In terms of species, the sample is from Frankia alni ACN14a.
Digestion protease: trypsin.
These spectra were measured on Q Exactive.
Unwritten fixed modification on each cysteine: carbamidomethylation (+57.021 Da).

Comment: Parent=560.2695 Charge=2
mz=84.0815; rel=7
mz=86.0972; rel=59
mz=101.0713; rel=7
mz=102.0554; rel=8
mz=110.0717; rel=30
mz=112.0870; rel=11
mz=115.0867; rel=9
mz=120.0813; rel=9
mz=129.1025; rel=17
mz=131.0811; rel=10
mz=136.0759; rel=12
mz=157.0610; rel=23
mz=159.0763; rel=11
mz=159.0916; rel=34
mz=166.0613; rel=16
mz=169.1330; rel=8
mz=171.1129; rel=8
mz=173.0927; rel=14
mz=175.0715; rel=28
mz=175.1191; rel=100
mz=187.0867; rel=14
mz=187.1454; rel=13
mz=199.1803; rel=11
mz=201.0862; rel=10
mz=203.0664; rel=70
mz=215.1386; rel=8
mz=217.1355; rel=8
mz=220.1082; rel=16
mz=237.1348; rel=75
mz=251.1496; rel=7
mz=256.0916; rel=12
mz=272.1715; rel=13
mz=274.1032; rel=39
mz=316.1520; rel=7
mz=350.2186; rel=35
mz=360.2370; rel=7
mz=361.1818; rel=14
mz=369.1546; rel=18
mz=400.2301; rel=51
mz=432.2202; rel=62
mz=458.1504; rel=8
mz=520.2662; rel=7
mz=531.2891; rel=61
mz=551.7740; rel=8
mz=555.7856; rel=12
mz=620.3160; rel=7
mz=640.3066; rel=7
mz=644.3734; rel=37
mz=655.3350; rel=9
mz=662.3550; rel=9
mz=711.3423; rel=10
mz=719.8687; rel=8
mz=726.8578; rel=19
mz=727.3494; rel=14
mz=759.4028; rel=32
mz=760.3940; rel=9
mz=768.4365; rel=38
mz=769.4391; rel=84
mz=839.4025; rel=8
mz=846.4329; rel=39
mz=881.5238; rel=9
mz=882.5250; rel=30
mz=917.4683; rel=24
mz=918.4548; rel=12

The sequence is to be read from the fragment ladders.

The precursor ion (m/z 560.2695, charge 2+) has a neutral mass of 1118.524 Da.

y series, read from the C-terminus, beginning at water plus a proton (19.018):
y1 175.1191: +156.1013 = R
y 361.1818: +186.0627 = maybe W, or A + D, or E + G; order not shown
y 432.2202: +71.0384 = A
y 531.2891: +99.0689 = V
y 644.3734: +113.0843 = L/I
y 759.4028: +115.0294 = D
y 846.4329: +87.0301 = S
y 917.4683: +71.0354 = A
Gap from the last y ion to MH+: 202.06 = maybe A + M, or D + S; order not shown

b ladder, read from the N-terminal end, beginning with a proton (1.007):
b2 203.0664: +202.0591 = maybe A + M, or D + S; order not shown
b3 274.1032: +71.0368 = A

These singly charged ions give only part of the sequence: [202.0591]ASDLVA[186.0627]R. L is written for L/I.

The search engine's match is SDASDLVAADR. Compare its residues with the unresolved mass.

SD accounts for the 202.0591 gap (calc. 202.059).
AD accounts for the 186.0627 gap (calc. 186.064).
The peptide's calculated mass is 1118.520 Da.

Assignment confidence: very high
Interpreted peaks: 175.1191 = y1 | 361.1818 = y3 | 432.2202 = y4 | 531.2891 = y5 | 644.3734 = y6 | 759.4028 = y7 | 846.4329 = y8 | 917.4683 = y9 | 203.0664 = b2 | 274.1032 = b3 | 256.0916 = b3-H2O | 458.1504 = b5-H2O | 175.0715 = a2 | 131.0811 = internal-AS-CO | 159.0763 = internal-AS | 171.1129 = internal-VA | 316.1520 = internal-SDL | 86.0972 = imm(L/I) | 112.0870 = imm(R-NH3)